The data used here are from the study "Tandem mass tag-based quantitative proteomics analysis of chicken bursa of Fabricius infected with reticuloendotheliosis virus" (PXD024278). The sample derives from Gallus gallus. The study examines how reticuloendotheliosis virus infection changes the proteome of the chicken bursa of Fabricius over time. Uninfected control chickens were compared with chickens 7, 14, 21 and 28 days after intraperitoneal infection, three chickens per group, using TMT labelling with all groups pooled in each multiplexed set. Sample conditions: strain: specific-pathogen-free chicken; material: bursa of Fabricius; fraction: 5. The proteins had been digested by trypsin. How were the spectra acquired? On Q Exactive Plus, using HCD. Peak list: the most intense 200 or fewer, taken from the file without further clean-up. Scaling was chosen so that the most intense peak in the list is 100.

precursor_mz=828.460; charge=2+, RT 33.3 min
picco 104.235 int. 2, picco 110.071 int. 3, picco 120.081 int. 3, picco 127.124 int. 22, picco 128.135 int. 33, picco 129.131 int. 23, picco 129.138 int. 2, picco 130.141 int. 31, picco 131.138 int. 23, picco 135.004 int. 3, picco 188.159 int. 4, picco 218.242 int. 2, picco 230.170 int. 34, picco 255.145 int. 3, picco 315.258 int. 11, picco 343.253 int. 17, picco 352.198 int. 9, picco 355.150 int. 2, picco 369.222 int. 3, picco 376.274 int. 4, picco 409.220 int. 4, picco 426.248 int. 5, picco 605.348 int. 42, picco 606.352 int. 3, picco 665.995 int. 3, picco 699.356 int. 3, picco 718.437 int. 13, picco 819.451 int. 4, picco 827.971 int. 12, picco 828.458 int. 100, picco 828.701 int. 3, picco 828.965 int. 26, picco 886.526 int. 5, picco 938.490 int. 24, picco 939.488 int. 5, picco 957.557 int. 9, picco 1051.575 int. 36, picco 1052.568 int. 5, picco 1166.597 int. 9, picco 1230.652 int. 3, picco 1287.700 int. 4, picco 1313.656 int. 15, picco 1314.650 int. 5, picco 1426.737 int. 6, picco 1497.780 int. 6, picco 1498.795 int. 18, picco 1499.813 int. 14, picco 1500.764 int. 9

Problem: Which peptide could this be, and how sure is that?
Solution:
1. [TMT6plex]-LFDLPAALC[Carbamidomethyl]GPPR [0.99]

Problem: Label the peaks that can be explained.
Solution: 120.081 = imm F, 127.124 = reporter, 128.135 = reporter, 129.131 = reporter, 129.138 = reporter, 130.141 = reporter, 131.138 = reporter, 230.170 = tag ion, 255.145 = y2-NH3+, 315.258 = a1+, 343.253 = b1+, 352.198 = y3-NH3+, 369.222 = y3+, 409.220 = y4-NH3+, 426.248 = y4+, 605.348 = b3+, 606.352 = b3+ iso1, 699.356 = y6+, 718.437 = b4+, 819.451 = prec-H2O++, 828.458 = prec++, 828.965 = prec++ iso1, 886.526 = b6+, 938.490 = y9+, 939.488 = y9+ iso1, 957.557 = b7+, 1051.575 = y10+, 1166.597 = y11+, 1230.652 = b9+, 1287.700 = b10+, 1313.656 = y12+, 1314.650 = y12+ iso1

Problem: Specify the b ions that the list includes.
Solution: b1, b3, b4, b6, b7, b9 and b10.